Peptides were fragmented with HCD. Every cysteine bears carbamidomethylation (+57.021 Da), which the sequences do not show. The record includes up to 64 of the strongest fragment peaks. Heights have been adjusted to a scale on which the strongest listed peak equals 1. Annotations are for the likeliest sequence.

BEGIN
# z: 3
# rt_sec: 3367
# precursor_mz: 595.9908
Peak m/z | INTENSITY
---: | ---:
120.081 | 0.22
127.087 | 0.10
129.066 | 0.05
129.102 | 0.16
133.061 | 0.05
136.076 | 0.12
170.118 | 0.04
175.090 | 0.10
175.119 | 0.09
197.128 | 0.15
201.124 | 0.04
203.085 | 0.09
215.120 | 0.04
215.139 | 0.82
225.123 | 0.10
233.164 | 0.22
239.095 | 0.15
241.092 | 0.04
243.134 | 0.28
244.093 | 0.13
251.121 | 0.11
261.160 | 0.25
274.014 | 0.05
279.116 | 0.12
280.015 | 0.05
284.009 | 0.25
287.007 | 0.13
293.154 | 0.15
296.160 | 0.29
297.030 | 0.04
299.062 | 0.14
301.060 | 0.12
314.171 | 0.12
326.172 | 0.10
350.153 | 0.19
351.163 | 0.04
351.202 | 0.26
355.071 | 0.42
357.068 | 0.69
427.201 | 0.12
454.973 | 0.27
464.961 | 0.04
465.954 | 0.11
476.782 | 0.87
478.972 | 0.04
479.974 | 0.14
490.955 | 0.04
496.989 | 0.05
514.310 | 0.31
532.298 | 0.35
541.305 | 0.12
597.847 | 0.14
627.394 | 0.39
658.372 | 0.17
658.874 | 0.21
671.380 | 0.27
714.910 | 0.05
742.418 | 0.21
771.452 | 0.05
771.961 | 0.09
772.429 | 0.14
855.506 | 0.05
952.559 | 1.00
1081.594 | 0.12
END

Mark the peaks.
120.08 is immonium F, 175.09 is internal AM-CO, 175.12 is y1+, 203.09 is internal AM, 215.14 is a2+, 225.12 is b2-H2O+, 233.16 is internal FL-CO, 243.13 is b2+, 251.12 is internal MF-CO, 261.16 is internal FL, 279.12 is internal MF, 296.16 is b3-H2O+, 314.17 is b3+, 326.17 is internal PLD, 350.15 is internal AMF, 427.20 is b4-H2O+, 476.78 is y8++, 514.31 is y4+, 532.30 is y9-H2O++, 541.31 is y9++, 597.85 is y10++, 627.39 is y5+, 671.38 is y11++, 742.42 is y6+, 855.51 is y7+, 952.56 is y8+, 1081.59 is y9+

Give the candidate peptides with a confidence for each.
EIAMFLEPLDLPNKR, probability 99%

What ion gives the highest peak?
The ion at m/z 952.559 is y8+, corresponding to the last 8 residues (PLDLPNKR), charge 1+.

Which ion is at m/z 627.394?
At m/z 627.394 the ion is y5+, which denotes the last 5 residues (LPNKR), charge 1+.